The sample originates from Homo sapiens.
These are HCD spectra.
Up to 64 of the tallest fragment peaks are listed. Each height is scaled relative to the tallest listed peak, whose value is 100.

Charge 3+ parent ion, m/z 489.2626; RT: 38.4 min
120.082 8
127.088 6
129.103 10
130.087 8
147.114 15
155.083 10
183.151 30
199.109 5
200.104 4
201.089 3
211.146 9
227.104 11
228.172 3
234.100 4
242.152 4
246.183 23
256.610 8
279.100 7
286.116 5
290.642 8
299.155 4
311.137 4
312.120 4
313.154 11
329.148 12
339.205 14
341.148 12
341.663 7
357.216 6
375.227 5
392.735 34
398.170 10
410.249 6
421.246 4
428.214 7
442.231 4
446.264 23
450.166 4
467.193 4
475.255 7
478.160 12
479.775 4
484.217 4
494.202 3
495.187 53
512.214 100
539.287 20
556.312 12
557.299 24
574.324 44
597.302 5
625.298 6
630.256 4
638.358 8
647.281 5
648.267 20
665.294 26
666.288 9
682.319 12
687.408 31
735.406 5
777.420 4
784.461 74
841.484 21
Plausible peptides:
1. PENGNLGPIQAEVK [99%]
Modified residues: none
Calculated mass: 1464.7573 Da
Error: +5.9 ppm
Share of listed intensity explained: 85%
Cleavages seen: 12 of 13
Protein match: BTB/POZ domain-containing protein KCTD3 (KCTD3, Q9Y597)
Residues: 685-698
Fragment matches: 147.114 -> y1+ +K | 246.183 -> y2+ +V | 375.227 -> y3+ +E | 446.264 -> y4+ +A | 574.324 -> y5+ +Q | 687.408 -> y6+ +I | 784.461 -> y7+ +P | 392.735 -> y7++ | 841.484 -> y8+ +G | 421.246 -> y8++ | 227.104 -> b2+ +PE | 341.148 -> b3+ +N | 398.170 -> b4+ +G | 512.214 -> b5+ +N | 625.298 -> b6+ +L | 682.319 -> b7+ +G | 129.103 -> y1-H2O+ | 130.087 -> y1-NH3+ | 228.172 -> y2-H2O+ | 357.216 -> y3-H2O+ | 556.312 -> y5-H2O+ | 557.299 -> y5-NH3+ | 494.202 -> b5-H2O+ | 495.187 -> b5-NH3+ | 665.294 -> b7-NH3+ | 199.109 -> a2+ | 313.154 -> a3+ | 484.217 -> a5+ | 597.302 -> a6+ | 127.088 -> int GP-CO | 155.083 -> int GP | 183.151 -> int PI-CO | 200.104 -> int QA | 201.089 -> int AE | 211.146 -> int PI | 242.152 -> int IQ | 286.116 -> int NGN | 311.137 -> int QAE-H2O | 329.148 -> int QAE | 339.205 -> int PIQ | 428.214 -> int QAEV | 442.231 -> int IQAE | 539.287 -> int PIQAE | 638.358 -> int PIQAEV